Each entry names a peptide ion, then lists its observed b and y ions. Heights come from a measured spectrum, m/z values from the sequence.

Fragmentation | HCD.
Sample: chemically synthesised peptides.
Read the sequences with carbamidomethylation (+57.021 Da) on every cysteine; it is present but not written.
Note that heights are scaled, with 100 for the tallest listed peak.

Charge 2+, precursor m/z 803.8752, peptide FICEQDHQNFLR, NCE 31
175.119 / 61 = y1
261.160 / 31 = b2
288.203 / 15 = y2
407.720 / 7 = y6(2+)
421.190 / 28 = b3
435.271 / 15 = y3
465.233 / 3 = y7(2+)
529.262 / 6 = y8(2+)
549.314 / 28 = y4
550.233 / 6 = b4
586.743 / 1 = b9(2+)
593.784 / 9 = y9(2+)
660.277 / 1 = b10(2+)
673.799 / 100 = y10(2+)
677.373 / 34 = y5
678.292 / 5 = b5
730.341 / 24 = y11(2+)
793.319 / 4 = b6
814.432 / 69 = y6
929.459 / 38 = y7
930.377 / 6 = b7
1057.517 / 28 = y8
1058.436 / 3 = b8
1172.479 / 4 = b9
1186.560 / 32 = y9
1319.547 / 6 = b10
1346.591 / 51 = y10
1432.631 / 3 = b11
1459.675 / 1 = y11

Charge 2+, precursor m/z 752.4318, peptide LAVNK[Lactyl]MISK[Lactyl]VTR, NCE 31
175.119 / 41 = y1
185.128 / 73 = b2
276.167 / 27 = y2
284.197 / 14 = b3
375.235 / 11 = y3
388.237 / 1 = y6(2+)
398.240 / 12 = b4
465.260 / 4 = b8(2+)
553.816 / 4 = y8(2+)
575.351 / 10 = y4
598.356 / 10 = b5
610.837 / 1 = y9(2+)
662.383 / 69 = y5
729.396 / 6 = b6
775.467 / 68 = y6
842.480 / 5 = b7
906.508 / 100 = y7
1106.624 / 36 = y8
1129.629 / 1 = b9
1220.667 / 38 = y9
1228.697 / 1 = b10
1319.735 / 10 = y10
1390.772 / 1 = y11

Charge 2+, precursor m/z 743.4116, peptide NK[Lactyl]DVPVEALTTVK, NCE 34
147.113 / 13 = y1
246.181 / 4 = y2
315.166 / 70 = b2
347.229 / 6 = y3
430.193 / 68 = b3
448.277 / 18 = y4
479.284 / 3 = y9(2+)
529.262 / 11 = b4
561.361 / 7 = y5
632.398 / 7 = y6
761.440 / 11 = y7
854.425 / 3 = b7
860.509 / 6 = y8
957.562 / 100 = y9
1056.630 / 13 = y10
1171.657 / 34 = y11

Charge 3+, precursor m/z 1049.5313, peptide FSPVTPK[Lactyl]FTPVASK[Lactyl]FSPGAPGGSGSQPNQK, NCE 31
147.113 / 9 = y1
235.108 / 5 = b2
275.171 / 6 = y2
332.160 / 6 = b3
389.214 / 5 = y3
423.209 / 1 = y8(2+)
431.229 / 8 = b4
486.267 / 58 = y4
528.757 / 50 = y11(2+)
532.277 / 19 = b5
564.276 / 7 = y12(2+)
614.326 / 7 = y5
629.329 / 2 = b6
641.313 / 60 = y14(2+)
684.829 / 23 = y15(2+)
701.358 / 3 = y6
758.379 / 7 = y7
829.445 / 5 = b7
845.411 / 3 = y8
902.433 / 4 = y9
937.456 / 1 = y19(2+)
959.454 / 9 = y10
976.514 / 11 = b8
1035.516 / 7 = y21(2+)
1046.043 / 1 = b19(2+)
1056.507 / 100 = y11
1077.562 / 12 = b9
1086.040 / 6 = y22(2+)
1094.570 / 1 = b20(2+)
1127.544 / 5 = y12
1151.591 / 3 = b22(2+)
1174.614 / 2 = b10
1184.565 / 9 = y13
1223.618 / 4 = b24(2+)
1259.632 / 2 = y24(2+)
1273.683 / 3 = b11
1281.618 / 51 = y14
1308.159 / 3 = y25(2+)
1344.720 / 5 = b12
1358.682 / 3 = y26(2+)
1368.650 / 12 = y15
1379.690 / 1 = b27(2+)
1431.752 / 3 = b13
1456.743 / 3 = y28(2+)
1515.719 / 3 = y16
1631.868 / 2 = b14
1802.867 / 1 = y18
1865.968 / 5 = b16
1873.904 / 1 = y19

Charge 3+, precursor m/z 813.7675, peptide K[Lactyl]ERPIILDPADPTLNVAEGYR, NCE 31
175.119 / 40 = y1
292.164 / 1 = b4(2+)
298.145 / 6 = y5(2+)
330.166 / 15 = b2
338.182 / 2 = y2
348.706 / 4 = b5(2+)
395.204 / 25 = y3
405.248 / 16 = b6(2+)
461.243 / 1 = y8(2+)
461.790 / 3 = b7(2+)
486.267 / 24 = b3
519.303 / 23 = b8(2+)
524.246 / 14 = y4
560.293 / 35 = y10(2+)
567.830 / 13 = b9(2+)
583.320 / 1 = b4
595.283 / 40 = y5
603.348 / 1 = b10(2+)
617.807 / 4 = y11(2+)
660.862 / 5 = b11(2+)
694.352 / 22 = y6
696.404 / 44 = b5
701.852 / 14 = y13(2+)
759.912 / 6 = b13(2+)
808.395 / 45 = y7
809.488 / 34 = b6
816.454 / 5 = b14(2+)
921.479 / 25 = y8
922.572 / 28 = b7
923.009 / 2 = b16(2+)
1022.527 / 21 = y9
1037.599 / 99 = b8
1119.579 / 100 = y10
1205.689 / 12 = b10
1234.606 / 21 = y11
1305.643 / 4 = y12
1320.716 / 50 = b11
1402.696 / 6 = y13
1518.816 / 2 = b13

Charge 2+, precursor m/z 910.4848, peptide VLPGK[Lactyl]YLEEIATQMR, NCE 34
175.119 / 24 = y1
213.160 / 11 = b2
306.159 / 9 = y2
310.213 / 3 = b3
367.234 / 8 = b4
434.218 / 11 = y3
535.266 / 21 = y4
567.350 / 3 = b5
606.303 / 47 = y5
719.387 / 38 = y6
727.371 / 2 = y11(2+)
804.409 / 36 = y13(2+)
848.429 / 51 = y7
860.951 / 2 = y14(2+)
977.472 / 91 = y8
1090.556 / 85 = y9
1253.620 / 100 = y10
1453.736 / 10 = y11
1510.757 / 30 = y12
1607.810 / 32 = y13

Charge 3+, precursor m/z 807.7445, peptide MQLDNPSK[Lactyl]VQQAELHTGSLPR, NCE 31
175.119 / 55 = y1
260.106 / 100 = b2
373.190 / 17 = b3
384.212 / 12 = y7(2+)
385.256 / 1 = y3
472.288 / 4 = y4
488.217 / 23 = b4
529.309 / 50 = y5
540.793 / 3 = y10(2+)
543.268 / 2 = b9(2+)
602.260 / 4 = b5
604.823 / 1 = y11(2+)
630.357 / 38 = y6
718.386 / 48 = y13(2+)
767.416 / 18 = y7
771.367 / 1 = b13(2+)
861.960 / 19 = y15(2+)
880.500 / 15 = y8
910.487 / 43 = y16(2+)
967.508 / 22 = y17(2+)
1009.543 / 12 = y9
1025.022 / 16 = y18(2+)
1080.580 / 25 = y10
1081.564 / 23 = y19(2+)
1085.530 / 16 = b9
1145.593 / 1 = y20(2+)
1208.638 / 17 = y11
1336.697 / 19 = y12
1435.765 / 11 = y13
1635.881 / 2 = y14

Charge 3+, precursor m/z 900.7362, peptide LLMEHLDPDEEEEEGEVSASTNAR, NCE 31
175.119 / 16 = y1
227.175 / 7 = b2
246.156 / 7 = y2
358.216 / 2 = b3
360.199 / 7 = y3
461.247 / 10 = y4
467.733 / 2 = y9(2+)
475.244 / 1 = b8(2+)
548.279 / 31 = y5
597.279 / 3 = b10(2+)
619.316 / 35 = y6
624.317 / 7 = b5
661.800 / 2 = b11(2+)
689.808 / 1 = y13(2+)
706.348 / 100 = y7
726.322 / 8 = b12(2+)
737.401 / 7 = b6
790.843 / 11 = b13(2+)
805.416 / 47 = y8
852.428 / 33 = b7
855.364 / 2 = b14(2+)
883.875 / 3 = b15(2+)
934.459 / 12 = y9
948.396 / 2 = b16(2+)
949.481 / 1 = b8
982.404 / 1 = y18(2+)
991.480 / 30 = y10
1064.508 / 7 = b9
1076.965 / 1 = b19(2+)
1107.475 / 1 = y20(2+)
1120.523 / 13 = y11
1193.551 / 10 = b10
1249.566 / 6 = y12
1263.545 / 1 = b23(2+)
1322.593 / 14 = b11
1378.608 / 1 = y13
1451.636 / 11 = b12
1507.651 / 1 = y14
1580.678 / 7 = b13
1709.721 / 2 = b14
1766.743 / 1 = b15
1895.785 / 1 = b16

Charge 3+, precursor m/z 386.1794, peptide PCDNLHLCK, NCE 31
147.113 / 100 = y1
258.091 / 7 = b2
279.147 / 8 = y4(2+)
307.143 / 38 = y2
335.689 / 5 = y5(2+)
369.155 / 38 = b6(2+)
373.118 / 9 = b3
392.710 / 1 = y6(2+)
420.228 / 25 = y3
425.697 / 5 = b7(2+)
487.161 / 17 = b4
505.713 / 3 = b8(2+)
530.239 / 49 = y8(2+)
557.286 / 33 = y4
600.245 / 12 = b5
670.370 / 14 = y5
737.304 / 4 = b6
784.413 / 2 = y6
850.388 / 2 = b7
899.440 / 6 = y7